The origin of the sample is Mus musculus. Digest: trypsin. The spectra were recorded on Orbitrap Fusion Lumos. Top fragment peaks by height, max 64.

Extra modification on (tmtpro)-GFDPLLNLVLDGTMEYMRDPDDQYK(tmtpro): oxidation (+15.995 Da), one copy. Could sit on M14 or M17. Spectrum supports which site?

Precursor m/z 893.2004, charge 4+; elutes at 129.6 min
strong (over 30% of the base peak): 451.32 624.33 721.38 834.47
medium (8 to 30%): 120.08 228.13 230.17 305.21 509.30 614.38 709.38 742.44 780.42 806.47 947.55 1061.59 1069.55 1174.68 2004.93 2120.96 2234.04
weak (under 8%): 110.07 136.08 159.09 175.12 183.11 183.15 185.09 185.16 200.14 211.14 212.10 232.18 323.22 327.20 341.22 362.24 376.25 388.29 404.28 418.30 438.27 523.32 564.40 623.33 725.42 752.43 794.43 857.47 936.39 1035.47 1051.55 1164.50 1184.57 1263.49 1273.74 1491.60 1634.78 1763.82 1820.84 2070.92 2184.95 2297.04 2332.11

The modification resides on M14; written in full, (tmtpro)-GFDPLLNLVLDGTM(ox)EYMRDPDDQYK(tmtpro). There is a fit between y10 at 1634.78 and y11 at 1763.82 and M14, and none between y10 at 1634.78 and y11 at 1763.82 and M17.

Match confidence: firm, 98%
Annotated peaks:
- b5, 834.47
- b3, 624.33
- b4, 721.38
- y1, 451.32
- b6, 947.55
- b7, 1061.59
- b8, 1174.68
- y14-CH4SO, 2004.93
- internal LN, 228.13
- y2, 614.38
- a5, 806.47
- y6, 1069.55
- intact tag, 305.21
- b2, 509.30
- y3, 742.44
- immonium F, 120.08
- immonium Y, 136.08
- y16, 2297.04
- y4, 857.47
- y17-CH4SO, 2332.11
- internal PLLN, 438.27
- internal LN-CO, 200.14
- internal PL-CO, 183.15
- internal LLN, 341.22
- internal PL, 211.14
- y11, 1763.82
- y10, 1634.78
- y7, 1184.57
- b1, 362.24
- internal NLV, 327.20
- y3-NH3, 725.42
- b9, 1273.74